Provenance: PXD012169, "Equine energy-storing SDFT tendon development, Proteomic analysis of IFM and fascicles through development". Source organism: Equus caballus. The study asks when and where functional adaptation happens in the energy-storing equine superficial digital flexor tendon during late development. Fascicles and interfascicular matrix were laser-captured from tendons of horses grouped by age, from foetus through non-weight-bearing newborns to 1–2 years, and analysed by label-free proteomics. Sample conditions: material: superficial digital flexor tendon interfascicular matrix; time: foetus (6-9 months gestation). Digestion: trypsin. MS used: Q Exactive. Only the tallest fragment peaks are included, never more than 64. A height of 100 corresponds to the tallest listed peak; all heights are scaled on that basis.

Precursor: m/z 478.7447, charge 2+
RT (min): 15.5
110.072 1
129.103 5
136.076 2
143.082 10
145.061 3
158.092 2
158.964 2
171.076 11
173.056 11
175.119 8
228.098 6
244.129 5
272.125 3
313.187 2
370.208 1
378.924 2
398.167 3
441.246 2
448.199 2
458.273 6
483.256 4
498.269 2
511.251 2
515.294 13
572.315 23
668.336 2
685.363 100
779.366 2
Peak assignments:
| m/z | ion |
|---|---|
| 175.119 | y_1 +R |
| 685.363 | y_7 |
| 143.082 | b_2 +AA |
| 272.125 | b_3 +E |
| 158.092 | y_1-NH3 |
| 244.129 | a_3 |
Top hit: AAEAEVPGGR (85%)
PTMs: none
Formula: C39H65N13O15
Calculated mass: 955.4723 Da
Mass error: +2.7 ppm
Explained intensity: 54%
Backbone bonds with an ion: 3 of 9
Protein match: Family with sequence similarity 117 member A (FAM117A, A0A5F5PTZ5)
Residues: 20-29
Neutral mass: 955.475 Da
Order not fixed by the main ion series: A4-G9